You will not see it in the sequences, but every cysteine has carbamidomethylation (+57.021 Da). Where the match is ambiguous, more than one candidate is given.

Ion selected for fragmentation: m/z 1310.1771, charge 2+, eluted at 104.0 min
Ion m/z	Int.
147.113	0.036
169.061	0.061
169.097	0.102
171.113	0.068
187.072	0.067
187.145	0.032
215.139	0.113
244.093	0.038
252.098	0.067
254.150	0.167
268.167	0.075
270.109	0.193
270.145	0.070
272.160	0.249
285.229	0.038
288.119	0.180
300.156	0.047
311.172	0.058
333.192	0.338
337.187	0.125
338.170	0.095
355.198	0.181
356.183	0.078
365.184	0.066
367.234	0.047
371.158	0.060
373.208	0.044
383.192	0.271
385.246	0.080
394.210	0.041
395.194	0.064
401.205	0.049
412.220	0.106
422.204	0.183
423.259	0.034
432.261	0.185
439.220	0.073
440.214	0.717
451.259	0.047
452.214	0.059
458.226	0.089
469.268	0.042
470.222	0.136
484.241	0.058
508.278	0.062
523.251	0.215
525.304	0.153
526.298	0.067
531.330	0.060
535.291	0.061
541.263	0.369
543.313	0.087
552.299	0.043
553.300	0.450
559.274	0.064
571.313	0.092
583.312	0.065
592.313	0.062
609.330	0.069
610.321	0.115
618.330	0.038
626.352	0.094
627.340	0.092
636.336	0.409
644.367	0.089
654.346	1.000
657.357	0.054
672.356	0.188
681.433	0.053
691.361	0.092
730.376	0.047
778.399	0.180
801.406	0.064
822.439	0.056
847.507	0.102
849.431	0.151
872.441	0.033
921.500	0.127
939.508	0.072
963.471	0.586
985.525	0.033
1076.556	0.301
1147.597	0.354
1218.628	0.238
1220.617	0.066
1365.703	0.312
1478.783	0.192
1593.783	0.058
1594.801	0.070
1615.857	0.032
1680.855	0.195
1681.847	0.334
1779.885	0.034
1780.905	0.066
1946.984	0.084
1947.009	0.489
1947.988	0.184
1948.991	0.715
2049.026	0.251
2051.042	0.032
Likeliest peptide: EGTLGLTPAVSDLFAAINASCVVWK (99%)
PTMs: only the fixed ones; Molecular formula: C118H187N29O36S; Measured neutral mass: 2618.340 Da; Residues whose order the peaks leave open: E1-G2, P8-V10, S11-D12
Peak annotations:
y_1: 147.113
b_2-H2O: 169.061
internal-PA: 169.097
internal-LG: 171.113
b_2: 187.072
internal-TL-CO: 187.145
internal-TL: 215.139
internal-GTL-H2O: 254.150
internal-PAV: 268.167
b_3-H2O: 270.109
internal-TPA: 270.145
internal-GTL: 272.160
b_3: 288.119
y_2: 333.192
internal-PAVS: 355.198
a_4: 373.208
b_4-H2O: 383.192
internal-TLGL: 385.246
b_4: 401.205
y_3: 432.261
b_5-H2O: 440.214
b_5: 458.226
internal-PAVSD: 470.222
y_4: 531.330
a_6: 543.313
b_6-H2O: 553.300
b_6: 571.313
internal-PAVSDL: 583.312
a_7: 644.367
b_7-H2O: 654.346
b_7: 672.356
y_5: 691.361
y_6: 778.399
b_9-H2O: 822.439
y_7: 849.431
b_10-H2O: 921.500
b_10: 939.508
y_8: 963.471
y_9: 1076.556
y_10: 1147.597
y_11: 1218.628
y_12: 1365.703
y_13: 1478.783
y_15: 1680.855
y_15 13C: 1681.847
y_18: 1947.988
y_19: 2049.026

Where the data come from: Cleavage enzyme: trypsin. Measured on Q Exactive.